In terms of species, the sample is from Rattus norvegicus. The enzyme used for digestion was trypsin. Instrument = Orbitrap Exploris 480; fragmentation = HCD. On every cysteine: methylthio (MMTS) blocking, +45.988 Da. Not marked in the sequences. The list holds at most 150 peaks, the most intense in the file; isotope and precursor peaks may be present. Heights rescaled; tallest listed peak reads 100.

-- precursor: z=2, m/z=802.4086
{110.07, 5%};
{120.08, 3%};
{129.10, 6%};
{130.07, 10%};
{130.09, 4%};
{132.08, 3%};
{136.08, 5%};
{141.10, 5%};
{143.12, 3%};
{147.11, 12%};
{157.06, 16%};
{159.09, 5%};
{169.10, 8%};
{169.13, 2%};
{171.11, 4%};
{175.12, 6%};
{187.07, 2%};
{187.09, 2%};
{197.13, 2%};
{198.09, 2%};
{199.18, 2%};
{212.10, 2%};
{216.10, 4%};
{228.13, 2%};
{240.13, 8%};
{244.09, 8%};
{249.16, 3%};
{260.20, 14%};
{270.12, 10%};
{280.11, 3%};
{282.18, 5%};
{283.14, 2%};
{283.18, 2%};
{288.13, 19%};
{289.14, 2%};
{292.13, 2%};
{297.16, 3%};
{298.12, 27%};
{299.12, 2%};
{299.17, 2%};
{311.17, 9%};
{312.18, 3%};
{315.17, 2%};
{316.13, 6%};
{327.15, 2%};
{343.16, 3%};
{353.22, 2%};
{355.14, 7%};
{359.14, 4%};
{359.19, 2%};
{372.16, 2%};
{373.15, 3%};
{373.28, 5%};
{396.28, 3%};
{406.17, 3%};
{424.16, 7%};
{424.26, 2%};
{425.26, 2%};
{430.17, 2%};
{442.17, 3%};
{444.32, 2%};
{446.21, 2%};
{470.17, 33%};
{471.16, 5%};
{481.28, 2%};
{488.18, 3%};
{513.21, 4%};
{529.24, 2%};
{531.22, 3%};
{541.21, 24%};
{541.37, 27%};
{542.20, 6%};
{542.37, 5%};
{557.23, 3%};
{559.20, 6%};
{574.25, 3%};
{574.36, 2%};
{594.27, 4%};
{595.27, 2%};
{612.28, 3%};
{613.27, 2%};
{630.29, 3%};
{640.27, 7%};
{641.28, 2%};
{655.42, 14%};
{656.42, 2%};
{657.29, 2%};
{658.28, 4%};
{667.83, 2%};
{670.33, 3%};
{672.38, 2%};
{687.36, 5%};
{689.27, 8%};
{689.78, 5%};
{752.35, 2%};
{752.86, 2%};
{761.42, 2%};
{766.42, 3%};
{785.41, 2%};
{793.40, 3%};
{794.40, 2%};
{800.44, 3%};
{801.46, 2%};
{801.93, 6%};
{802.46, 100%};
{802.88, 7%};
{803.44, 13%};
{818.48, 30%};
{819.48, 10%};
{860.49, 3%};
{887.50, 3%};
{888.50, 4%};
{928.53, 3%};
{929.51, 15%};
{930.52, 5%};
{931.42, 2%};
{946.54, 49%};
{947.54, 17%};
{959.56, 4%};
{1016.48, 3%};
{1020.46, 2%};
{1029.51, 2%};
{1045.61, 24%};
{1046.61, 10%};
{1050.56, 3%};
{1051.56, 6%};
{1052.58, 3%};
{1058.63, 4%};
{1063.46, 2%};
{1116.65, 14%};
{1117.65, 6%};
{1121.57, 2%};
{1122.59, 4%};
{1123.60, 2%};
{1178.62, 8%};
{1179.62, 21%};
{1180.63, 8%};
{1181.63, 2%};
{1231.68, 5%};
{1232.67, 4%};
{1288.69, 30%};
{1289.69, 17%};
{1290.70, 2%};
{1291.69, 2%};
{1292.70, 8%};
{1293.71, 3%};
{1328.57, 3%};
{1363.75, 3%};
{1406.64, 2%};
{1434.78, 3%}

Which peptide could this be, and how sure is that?
* EWGDAVQYNPAIIK - 99%

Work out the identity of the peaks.
129.10 (y1-18), 130.09 (y1-17), 136.08 (imm. Y), 141.10 (internal PA-28), 143.12 (internal AV-28), 147.11 (y1), 159.09 (imm. W), 169.10 (internal PA), 171.11 (internal AV), 187.07 (internal DA), 212.10 (internal NP), 228.13 (internal VQ), 244.09 (internal GDA), 260.20 (y2), 282.18 (internal PAI), 283.14 (internal NPA), 288.13 (a2), 289.14 (a2+i), 292.13 (internal QY), 298.12 (b2-18), 299.12 (b2-18+i), 299.17 (internal AVQ), 316.13 (b2), 343.16 (internal GDAV), 355.14 (b3-18), 359.14 (internal WGD), 373.15 (b3), 373.28 (y3), 406.17 (internal QYN), 430.17 (internal WGDA), 444.32 (y4), 470.17 (b4-18), 488.18 (b4), 541.21 (b5-18), 541.37 (y5), 542.37 (y5+i), 630.29 (a6), 640.27 (b6-18), 655.42 (y6), 656.42 (y6+i), 658.28 (b6), 793.40 (p-18^2), 818.48 (y7), 819.48 (y7+i), 929.51 (y8-17), 930.52 (y8-17+i), 946.54 (y8), 947.54 (y8+i), 1045.61 (y9), 1046.61 (y9+i), 1063.46 (b9), 1116.65 (y10), 1117.65 (y10+i), 1231.68 (y11), 1288.69 (y12), 1289.69 (y12+i), 1290.70 (y12+2i)

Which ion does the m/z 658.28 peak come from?
The ion observed at m/z 658.28 is b6. It represents the first 6 residues (EWGDAV), charge 1+.

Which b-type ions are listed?
b2, b3, b4, b6 and b9.